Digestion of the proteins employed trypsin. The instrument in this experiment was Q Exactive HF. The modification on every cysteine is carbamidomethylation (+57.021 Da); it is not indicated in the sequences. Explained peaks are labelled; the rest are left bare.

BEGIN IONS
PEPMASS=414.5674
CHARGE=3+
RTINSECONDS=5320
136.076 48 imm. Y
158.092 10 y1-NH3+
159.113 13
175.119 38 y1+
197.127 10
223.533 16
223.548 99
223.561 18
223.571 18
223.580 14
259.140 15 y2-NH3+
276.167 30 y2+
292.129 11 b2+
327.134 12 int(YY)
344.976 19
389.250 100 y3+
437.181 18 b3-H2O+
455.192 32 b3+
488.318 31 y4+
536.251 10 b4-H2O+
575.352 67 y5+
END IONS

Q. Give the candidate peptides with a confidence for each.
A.
1. QYYVLSVLTR (very strong, 99%)

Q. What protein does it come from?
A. 23 kDa subunit of oxygen evolving system of photosystem II (KK1_005944, A0A151U238), residues 202 to 211.

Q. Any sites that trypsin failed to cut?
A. None present.

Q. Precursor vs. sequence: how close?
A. The theoretical m/z is 414.5678, which gives an error of -1.0 ppm.

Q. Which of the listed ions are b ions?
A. b2 and b3.